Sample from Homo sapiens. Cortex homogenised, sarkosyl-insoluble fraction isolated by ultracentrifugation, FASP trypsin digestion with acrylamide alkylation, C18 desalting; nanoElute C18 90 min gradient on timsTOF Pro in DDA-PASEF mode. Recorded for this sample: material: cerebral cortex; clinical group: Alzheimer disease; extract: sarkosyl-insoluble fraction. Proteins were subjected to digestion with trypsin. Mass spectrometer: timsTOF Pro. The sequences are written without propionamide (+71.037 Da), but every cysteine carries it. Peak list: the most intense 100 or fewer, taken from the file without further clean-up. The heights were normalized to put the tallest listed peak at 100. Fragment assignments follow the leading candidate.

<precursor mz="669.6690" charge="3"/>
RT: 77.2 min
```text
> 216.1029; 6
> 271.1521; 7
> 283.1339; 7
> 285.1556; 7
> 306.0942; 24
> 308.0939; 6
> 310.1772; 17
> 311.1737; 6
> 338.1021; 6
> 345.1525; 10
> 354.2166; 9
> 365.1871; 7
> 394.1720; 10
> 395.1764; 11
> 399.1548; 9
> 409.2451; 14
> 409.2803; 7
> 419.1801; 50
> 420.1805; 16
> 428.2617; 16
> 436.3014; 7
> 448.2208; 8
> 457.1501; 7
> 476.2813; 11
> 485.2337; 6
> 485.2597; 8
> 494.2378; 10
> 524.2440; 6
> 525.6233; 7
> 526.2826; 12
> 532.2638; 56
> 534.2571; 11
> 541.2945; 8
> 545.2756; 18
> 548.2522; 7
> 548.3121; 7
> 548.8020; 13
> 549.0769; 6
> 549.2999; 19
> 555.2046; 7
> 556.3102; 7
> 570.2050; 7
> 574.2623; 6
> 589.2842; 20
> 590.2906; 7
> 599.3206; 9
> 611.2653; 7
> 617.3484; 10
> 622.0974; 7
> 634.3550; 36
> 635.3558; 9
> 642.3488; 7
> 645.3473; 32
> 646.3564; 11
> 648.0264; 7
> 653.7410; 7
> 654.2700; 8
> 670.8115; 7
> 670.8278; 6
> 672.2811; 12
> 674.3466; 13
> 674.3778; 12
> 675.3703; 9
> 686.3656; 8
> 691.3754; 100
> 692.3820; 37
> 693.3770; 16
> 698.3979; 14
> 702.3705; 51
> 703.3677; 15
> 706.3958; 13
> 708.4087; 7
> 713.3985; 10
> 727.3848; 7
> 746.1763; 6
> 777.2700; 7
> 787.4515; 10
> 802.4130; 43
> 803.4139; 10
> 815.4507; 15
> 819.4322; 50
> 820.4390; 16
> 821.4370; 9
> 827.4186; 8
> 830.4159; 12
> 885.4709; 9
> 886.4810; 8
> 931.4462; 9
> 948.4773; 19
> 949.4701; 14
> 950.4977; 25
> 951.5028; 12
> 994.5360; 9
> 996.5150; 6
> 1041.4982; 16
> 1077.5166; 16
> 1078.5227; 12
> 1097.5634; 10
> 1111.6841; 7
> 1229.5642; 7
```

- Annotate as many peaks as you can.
  310.1772 is y2, 409.2451 is y3, 634.3550 is y5, 691.3754 is y6, 819.4322 is y7, 948.4773 is y8, 1077.5166 is y9, 306.0942 is b2, 419.1801 is b3, 532.2638 is b4, 645.3473 is b5, 702.3705 is b6, 815.4507 is b7, 674.3466 is y6-17, 802.4130 is y7-17, 931.4462 is y8-17, 1041.4982 is b9-18, 617.3484 is a5, 674.3778 is a6, 420.1805 is b3+i, 635.3558 is y5+i, 646.3564 is b5+i, 692.3820 is y6+i, 703.3677 is b6+i, 803.4139 is y7-17+i, 820.4390 is y7+i, 821.4370 is y7+2i, 1078.5227 is y9+i

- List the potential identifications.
  CMILIGIDEEQGPQVYK (firm, 99%)

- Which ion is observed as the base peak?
  The peak at m/z 691.3754 is assigned to y6, which represents the last 6 residues (GPQVYK), charge 1+.

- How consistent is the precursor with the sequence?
  Expected m/z 669.6690; deviation -0.1 ppm.

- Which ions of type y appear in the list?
  y2, y3, y5, y6, y7, y8 and y9.

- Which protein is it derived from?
  Proteasome subunit alpha type-6 (PSMA6, P60900), residues 137 to 153.